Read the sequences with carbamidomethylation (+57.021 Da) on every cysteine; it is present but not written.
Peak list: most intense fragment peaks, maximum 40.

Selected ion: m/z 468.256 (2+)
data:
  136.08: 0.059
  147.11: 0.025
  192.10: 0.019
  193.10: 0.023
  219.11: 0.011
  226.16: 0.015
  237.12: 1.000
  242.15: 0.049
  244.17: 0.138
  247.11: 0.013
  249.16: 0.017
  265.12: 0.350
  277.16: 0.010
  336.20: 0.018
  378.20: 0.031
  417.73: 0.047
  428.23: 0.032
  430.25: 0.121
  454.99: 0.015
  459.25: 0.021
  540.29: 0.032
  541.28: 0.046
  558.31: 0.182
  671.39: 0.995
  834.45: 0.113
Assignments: imm. Y 136.08; y1 147.11; y2-H2O 226.16; a2 237.12; int(LQ) 242.15; y2 244.17; b2-H2O 247.11; int(YL-CO) 249.16; b2 265.12; int(YL) 277.16; y5^2 336.20; b3 378.20; y6^2 417.73; int(LQW) 428.23; y3 430.25; prec-H2O^2 459.25; y4-H2O 540.29; y4-NH3 541.28; y4 558.31; y5 671.39; y6 834.45
Top candidate: TYLQWPK
Estimated probability: 0.99
Other possibilities: none close
Modified residues: none; Backbone bonds with an ion: 6 of 6; Source protein: Toll-like receptor 6 (TLR6, Q9Y2C9); Residues: 759-765; Protein's organism: Homo sapiens; Measured neutral mass: 934.497 Da

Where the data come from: The biological source of the sample is Homo sapiens. The protease used was trypsin. Fragmentation by HCD.